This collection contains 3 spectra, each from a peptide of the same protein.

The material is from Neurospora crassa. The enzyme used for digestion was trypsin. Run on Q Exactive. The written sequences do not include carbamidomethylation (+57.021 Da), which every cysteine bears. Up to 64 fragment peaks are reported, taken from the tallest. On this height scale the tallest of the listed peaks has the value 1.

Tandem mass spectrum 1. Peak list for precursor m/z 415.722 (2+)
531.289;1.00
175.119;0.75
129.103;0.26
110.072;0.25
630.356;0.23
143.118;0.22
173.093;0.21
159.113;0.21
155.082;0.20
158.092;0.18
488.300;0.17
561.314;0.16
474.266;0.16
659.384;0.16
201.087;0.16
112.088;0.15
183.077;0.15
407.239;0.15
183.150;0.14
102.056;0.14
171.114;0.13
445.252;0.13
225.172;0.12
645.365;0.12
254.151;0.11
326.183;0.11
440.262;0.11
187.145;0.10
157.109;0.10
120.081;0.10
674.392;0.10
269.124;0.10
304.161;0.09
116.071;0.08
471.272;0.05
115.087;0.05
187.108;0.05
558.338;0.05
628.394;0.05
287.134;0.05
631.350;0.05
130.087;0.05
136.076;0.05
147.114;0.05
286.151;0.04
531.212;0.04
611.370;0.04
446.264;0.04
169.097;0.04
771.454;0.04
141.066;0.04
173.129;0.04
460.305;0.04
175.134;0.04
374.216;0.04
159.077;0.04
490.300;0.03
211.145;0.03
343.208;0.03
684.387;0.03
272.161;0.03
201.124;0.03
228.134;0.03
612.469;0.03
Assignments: 175.119 = y1 +R | 304.161 = y2 +E | 474.266 = y4 +GL | 531.289 = y5 +G | 630.356 = y6 +V | 201.087 = b2 +EA | 157.109 = y1-18 | 158.092 = y1-17 | 286.151 = y2-18 | 287.134 = y2-17 | 183.077 = b2-18 | 102.056 = a1 | 173.093 = a2 | 272.161 = a3 | 143.118 = int. AV-28 | 171.114 = int. AV | 228.134 = int. AVG | 112.088 = R-17 immonium
Leading candidate: EAVGGLER - 99%

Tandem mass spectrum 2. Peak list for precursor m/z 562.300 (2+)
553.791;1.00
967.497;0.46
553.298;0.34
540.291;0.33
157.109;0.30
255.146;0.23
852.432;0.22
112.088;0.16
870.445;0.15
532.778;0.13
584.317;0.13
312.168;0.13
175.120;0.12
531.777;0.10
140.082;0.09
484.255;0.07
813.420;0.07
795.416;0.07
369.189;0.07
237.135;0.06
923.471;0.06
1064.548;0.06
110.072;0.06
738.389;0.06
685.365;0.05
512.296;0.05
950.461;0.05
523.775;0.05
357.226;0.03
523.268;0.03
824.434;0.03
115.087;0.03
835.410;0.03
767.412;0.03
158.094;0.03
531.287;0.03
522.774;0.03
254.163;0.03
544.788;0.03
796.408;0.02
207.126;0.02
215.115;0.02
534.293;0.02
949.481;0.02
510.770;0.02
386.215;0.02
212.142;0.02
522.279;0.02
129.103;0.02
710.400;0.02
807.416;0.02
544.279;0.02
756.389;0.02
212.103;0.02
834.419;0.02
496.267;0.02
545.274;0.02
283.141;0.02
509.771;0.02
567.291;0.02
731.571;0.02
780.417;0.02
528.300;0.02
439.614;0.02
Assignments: 175.120 = y1 +R | 386.215 = y4 +GGP | 584.317 = y6 +PT | 685.365 = y7 +T | 756.389 = y8 +A | 813.420 = y9 +G | 870.445 = y10 +G | 967.497 = y11 +P | 484.255 = y11(2+) | 254.163 = b2 +RP | 540.291 = b6 | 738.389 = b8 +PT | 795.416 = b9 +G | 852.432 = b10 +G | 949.481 = b11 +P | 157.109 = y1-18 | 158.094 = y1-17 | 255.146 = y2-17 | 312.168 = y3-17 | 369.189 = y4-17 | 567.291 = y6-17 | 796.408 = y9-17 | 950.461 = y11-17 | 237.135 = b2-17 | 522.279 = b6-18 | 523.268 = b6-17 | 834.419 = b10-18 | 835.410 = b10-17 | 512.296 = a6 | 710.400 = a8 | 824.434 = a10 | 553.298 = parent-18(2+) | 553.791 = parent-17(2+) | 212.103 = int. PGG | 283.141 = int. PGGA | 112.088 = R-17 immonium
Leading candidate: RPGGATPTGGPR - 99%

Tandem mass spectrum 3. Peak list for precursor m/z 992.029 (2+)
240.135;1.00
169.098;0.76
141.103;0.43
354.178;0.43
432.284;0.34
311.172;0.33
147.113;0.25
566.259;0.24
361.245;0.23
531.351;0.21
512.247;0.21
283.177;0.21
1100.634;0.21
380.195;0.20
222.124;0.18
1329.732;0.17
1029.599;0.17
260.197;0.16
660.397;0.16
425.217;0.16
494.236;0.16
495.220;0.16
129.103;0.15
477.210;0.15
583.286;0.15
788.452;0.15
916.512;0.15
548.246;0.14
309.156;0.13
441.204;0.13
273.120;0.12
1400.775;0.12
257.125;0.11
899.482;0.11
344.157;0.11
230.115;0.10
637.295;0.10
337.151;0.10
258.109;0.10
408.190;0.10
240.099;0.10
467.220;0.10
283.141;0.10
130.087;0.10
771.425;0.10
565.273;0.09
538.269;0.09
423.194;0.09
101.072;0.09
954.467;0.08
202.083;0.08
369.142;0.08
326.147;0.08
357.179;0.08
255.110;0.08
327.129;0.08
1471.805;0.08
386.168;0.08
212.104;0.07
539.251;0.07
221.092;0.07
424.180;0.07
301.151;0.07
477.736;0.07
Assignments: 147.113 = y1 +K | 260.197 = y2 +L | 361.245 = y3 +T | 432.284 = y4 +A | 531.351 = y5 +V | 660.397 = y6 +E | 788.452 = y7 +Q | 916.512 = y8 +Q | 1029.599 = y9 +L | 1100.634 = y10 +A | 1329.732 = y12 +TQ | 1400.775 = y13 +A | 1471.805 = y14 +A | 169.098 = b2 +AP | 240.135 = b3 +A | 311.172 = b4 +A | 425.217 = b5 +N | 512.247 = b6 +S | 583.286 = b7 +A | 954.467 = b11 | 129.103 = y1-18 | 130.087 = y1-17 | 771.425 = y7-17 | 899.482 = y8-17 | 222.124 = b3-18 | 408.190 = b5-17 | 494.236 = b6-18 | 495.220 = b6-17 | 565.273 = b7-18 | 566.259 = b7-17 | 637.295 = b8-17 | 141.103 = a2 | 283.177 = a4 | 202.083 = int. NS | 212.104 = int. TQ-18 | 230.115 = int. TQ | 240.099 = int. QE-18 | 255.110 = int. ANS-18 | 257.125 = int. QQ | 258.109 = int. QE | 273.120 = int. ANS | 283.141 = int. ATQ-18 | 301.151 = int. ATQ | 344.157 = int. AANS | 354.178 = int. PAAN | 357.179 = int. QEV | 386.168 = int. QQE | 101.072 = Q immonium
Leading candidate: APAANSAATQALQQEVATLK - 99%

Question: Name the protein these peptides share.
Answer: Microtubule-associated protein RP/EB family member 1 (NCU00243, Q7RZW8).

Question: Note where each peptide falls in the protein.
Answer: RPGGATPTGGPR (141-152), APAANSAATQALQQEVATLK (157-176), EAVGGLER (177-184).

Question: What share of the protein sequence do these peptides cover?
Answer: Residues covered: 40; residues in the protein: 248; coverage: 16%.